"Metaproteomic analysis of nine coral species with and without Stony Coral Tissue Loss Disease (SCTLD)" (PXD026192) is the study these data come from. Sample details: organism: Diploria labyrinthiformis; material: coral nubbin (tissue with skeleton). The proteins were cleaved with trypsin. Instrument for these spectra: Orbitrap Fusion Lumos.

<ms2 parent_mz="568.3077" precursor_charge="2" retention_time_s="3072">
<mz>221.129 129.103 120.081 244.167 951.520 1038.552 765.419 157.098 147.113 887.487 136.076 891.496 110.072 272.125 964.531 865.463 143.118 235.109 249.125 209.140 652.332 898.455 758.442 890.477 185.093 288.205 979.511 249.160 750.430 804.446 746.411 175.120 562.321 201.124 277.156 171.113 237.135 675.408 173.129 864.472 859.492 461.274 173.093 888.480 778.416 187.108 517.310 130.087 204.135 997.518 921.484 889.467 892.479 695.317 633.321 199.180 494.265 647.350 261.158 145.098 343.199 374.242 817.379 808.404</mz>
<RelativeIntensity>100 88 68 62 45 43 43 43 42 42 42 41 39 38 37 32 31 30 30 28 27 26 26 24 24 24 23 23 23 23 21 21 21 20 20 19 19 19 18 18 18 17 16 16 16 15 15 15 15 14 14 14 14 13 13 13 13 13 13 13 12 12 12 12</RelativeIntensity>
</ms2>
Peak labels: {"147.113": "y1+", "204.135": "y2+", "374.242": "y4+", "652.332": "y6+", "765.419": "y7+", "979.511": "y9+", "157.098": "b2+", "272.125": "b3+", "647.350": "b6+", "130.087": "y1-NH3+", "187.108": "y2-NH3+", "129.103": "a2+", "136.076": "immonium Y"}
Peptide: GVN[+0.9840]VIYDGIGK (confidence 99%)
Mods: deamidation on N3
Molecular formula: C51H82N12O17
Monoisotopic mass: 1134.5921 Da
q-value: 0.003
Precursor neutral mass: 1134.601 Da
Order not shown by the fragments: G1-V2, G8-I9